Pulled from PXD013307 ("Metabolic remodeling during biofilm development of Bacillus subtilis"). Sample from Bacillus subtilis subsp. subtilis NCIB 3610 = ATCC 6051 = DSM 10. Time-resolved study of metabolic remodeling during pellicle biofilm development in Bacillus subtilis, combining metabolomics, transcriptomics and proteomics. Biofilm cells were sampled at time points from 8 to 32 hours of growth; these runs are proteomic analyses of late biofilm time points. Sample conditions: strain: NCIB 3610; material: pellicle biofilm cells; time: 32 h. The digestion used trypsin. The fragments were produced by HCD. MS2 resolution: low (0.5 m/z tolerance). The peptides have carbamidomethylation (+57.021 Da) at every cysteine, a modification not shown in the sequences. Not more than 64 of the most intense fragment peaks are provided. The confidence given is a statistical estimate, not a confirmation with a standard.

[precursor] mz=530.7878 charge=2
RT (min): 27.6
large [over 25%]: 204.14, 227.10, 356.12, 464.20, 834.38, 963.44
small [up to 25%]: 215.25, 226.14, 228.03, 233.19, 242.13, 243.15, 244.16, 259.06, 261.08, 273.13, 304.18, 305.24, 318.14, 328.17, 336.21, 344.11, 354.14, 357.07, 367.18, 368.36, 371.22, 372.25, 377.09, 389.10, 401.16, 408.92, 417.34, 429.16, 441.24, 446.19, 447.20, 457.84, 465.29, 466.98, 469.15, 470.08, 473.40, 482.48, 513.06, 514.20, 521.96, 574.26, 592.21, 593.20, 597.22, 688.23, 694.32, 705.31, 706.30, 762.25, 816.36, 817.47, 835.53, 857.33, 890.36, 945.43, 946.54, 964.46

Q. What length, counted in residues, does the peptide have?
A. It has 9 residues.

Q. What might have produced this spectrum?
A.
  PEELKPYGK (prob. 0.99)

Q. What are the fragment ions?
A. 464.20 (y4) | 227.10 (b2) | 834.38 (y7) | 356.12 (b3) | 963.44 (y8) | 204.14 (y2) | 592.21 (y5) | 705.31 (y6) | 465.29 (y4 iso1) | 469.15 (b4) | 521.96 (precursor-H2O++) | 835.53 (y7 iso1) | 367.18 (y3) | 446.19 (y4-H2O) | 964.46 (y8 iso1) | 473.40 (y8-H2O++) | 816.36 (y7-H2O) | 945.43 (y8-H2O) | 597.22 (b5) | 357.07 (b3 iso1) | 706.30 (y6 iso1) | 574.26 (y5-H2O) | 593.20 (y5 iso1) | 946.54 (y8-H2O iso1) | 470.08 (b4 iso1) | 328.17 (a3) | 857.33 (b7) | 368.36 (y3 iso1) | 694.32 (b6)

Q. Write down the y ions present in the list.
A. y2, y3, y4, y5, y6, y7 and y8.

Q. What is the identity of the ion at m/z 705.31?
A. The peak at m/z 705.31 belongs to y6, i.e. the last 6 residues (LKPYGK), charge 1+.